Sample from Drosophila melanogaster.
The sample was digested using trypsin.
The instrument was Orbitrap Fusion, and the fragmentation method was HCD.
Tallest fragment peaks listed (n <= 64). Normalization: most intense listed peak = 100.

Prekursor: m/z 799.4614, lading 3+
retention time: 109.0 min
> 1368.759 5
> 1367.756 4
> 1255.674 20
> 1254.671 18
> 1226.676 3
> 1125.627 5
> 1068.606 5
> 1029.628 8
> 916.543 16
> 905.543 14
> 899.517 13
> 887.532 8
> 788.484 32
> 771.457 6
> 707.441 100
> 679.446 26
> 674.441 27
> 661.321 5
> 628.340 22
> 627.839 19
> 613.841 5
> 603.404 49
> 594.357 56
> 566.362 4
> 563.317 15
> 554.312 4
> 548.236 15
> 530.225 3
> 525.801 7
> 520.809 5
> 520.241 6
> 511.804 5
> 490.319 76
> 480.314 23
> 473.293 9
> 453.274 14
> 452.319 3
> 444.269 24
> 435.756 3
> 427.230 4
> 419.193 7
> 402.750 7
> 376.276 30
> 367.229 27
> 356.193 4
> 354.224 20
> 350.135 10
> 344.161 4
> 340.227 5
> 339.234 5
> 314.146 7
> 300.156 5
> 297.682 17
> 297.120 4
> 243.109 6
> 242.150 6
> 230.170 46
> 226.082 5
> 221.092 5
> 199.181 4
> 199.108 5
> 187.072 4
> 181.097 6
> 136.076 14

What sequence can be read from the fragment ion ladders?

For precursor m/z 799.4614 and charge 3+: neutral mass 2395.362 Da.

Start at 19.018 (water plus a proton) and follow the y series from the C-terminus:
y1 376.276: +357.258 = K(+229.16)
y2 490.319: +114.043 = N
y3 603.404: +113.085 = L/I
y4 674.441: +71.037 = A
y5 788.484: +114.043 = N
y6 916.543: +128.059 = Q
y7 1029.628: +113.085 = L/I
Subtracting the last y ion from MH+: 1366.74 = a gap that this step does not resolve

The b series is read from the N-terminus and starts from a proton (1.007):
b1 367.229: +366.222 = H with the terminal +229.16
b2 480.314: +113.085 = L/I
b3 594.357: +114.043 = N
b4 707.441: +113.084 = L/I
b6 905.543: +198.102 = a gap that could be P + T
b7 1068.606: +163.063 = Y
b8 1125.627: +57.021 = G
b9 1254.671: +129.044 = E
b10 1367.756: +113.085 = L/I

Result: (+229.16)-HLNL[gap 198.102]YGELLQNALNK(+229.16), incomplete where a mass is shown. Mass does not tell L from I, so L stands for either.

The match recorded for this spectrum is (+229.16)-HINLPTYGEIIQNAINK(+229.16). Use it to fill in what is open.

Gap 198.102 -> PT (198.100)
Its calculated mass is 2395.363 Da, and the precursor gives 2395.362.

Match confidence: near certain
Marked peaks:
376.276	y1
490.319	y2
603.404	y3
674.441	y4
788.484	y5
916.543	y6
1029.628	y7
367.229	b1
480.314	b2
594.357	b3
297.682	b3++
707.441	b4
354.224	b4++
402.750	b5++
905.543	b6
453.274	b6++
1068.606	b7
1125.627	b8
563.317	b8++
1254.671	b9
627.839	b9++
1367.756	b10
473.293	y2-NH3
771.457	y5-NH3
899.517	y6-NH3
887.532	b6-H2O
444.269	b6-H2O++
525.801	b7-H2O++
554.312	b8-H2O++
339.234	a1
452.319	a2
566.362	a3
679.446	a4
1226.676	a9
181.097	int(PT-H2O)
187.072	int(GE)
199.108	int(PT)
221.092	int(YG)
242.150	int(IQ)
243.109	int(QN)
300.156	int(GEI)
314.146	int(QNA)
350.135	int(YGE)
356.193	int(IQN)
419.193	int(PTYG)
427.230	int(IQNA)
548.236	int(PTYGE)
661.321	int(PTYGEI)
136.076	immonium Y
230.170	whole tag
628.340	b9++ 13C
1255.674	b9 13C
1368.759	b10 13C